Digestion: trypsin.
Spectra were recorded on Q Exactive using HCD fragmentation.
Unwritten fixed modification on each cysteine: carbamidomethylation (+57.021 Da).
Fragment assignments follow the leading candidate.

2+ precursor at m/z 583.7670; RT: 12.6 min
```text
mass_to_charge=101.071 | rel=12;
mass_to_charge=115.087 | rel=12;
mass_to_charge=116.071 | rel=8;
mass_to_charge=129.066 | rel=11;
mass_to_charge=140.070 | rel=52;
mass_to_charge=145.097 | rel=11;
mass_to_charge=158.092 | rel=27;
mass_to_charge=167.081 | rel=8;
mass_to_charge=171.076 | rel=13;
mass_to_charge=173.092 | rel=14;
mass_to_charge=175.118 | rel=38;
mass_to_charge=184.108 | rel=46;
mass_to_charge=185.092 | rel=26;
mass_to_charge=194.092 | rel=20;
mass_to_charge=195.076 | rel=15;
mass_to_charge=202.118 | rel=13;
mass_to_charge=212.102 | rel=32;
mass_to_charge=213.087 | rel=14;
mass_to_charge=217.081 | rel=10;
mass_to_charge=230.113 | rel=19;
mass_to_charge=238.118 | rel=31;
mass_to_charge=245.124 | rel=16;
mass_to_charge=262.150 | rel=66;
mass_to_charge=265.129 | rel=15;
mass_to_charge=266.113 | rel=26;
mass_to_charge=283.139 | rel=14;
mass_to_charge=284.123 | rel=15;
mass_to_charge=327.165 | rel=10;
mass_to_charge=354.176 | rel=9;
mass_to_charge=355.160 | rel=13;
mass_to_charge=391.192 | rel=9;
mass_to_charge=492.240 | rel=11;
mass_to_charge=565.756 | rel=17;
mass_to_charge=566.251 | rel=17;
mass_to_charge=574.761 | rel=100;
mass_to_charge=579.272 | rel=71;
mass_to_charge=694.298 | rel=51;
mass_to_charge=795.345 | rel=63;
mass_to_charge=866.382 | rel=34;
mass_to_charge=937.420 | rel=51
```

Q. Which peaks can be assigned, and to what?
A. 175.118 y1, 262.150 y2, 391.192 y3, 492.240 y4, 579.272 y5, 694.298 y6, 795.345 y7, 866.382 y8, 937.420 y9, 230.113 b2, 158.092 y1-NH3, 245.124 y2-NH3, 212.102 b2-H2O, 213.087 b2-NH3, 283.139 b3-H2O, 284.123 b3-NH3, 354.176 b4-H2O, 355.160 b4-NH3, 101.071 a1, 202.118 a2, 574.761 precursor-H2O++, 145.097 TA-CO internal, 173.092 TA internal, 217.081 TD internal

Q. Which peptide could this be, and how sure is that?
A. QTAATDSTESR 99%

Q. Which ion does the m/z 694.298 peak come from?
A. Peak m/z 694.298 -> y6: the last 6 residues (DSTESR), charge 1+.

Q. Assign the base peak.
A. The signal at m/z 574.761 corresponds to precursor-H2O++, namely the whole peptide after loss of water.

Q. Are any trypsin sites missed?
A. Missed sites: 0.

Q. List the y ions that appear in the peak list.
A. y1, y2, y3, y4, y5, y6, y7, y8 and y9.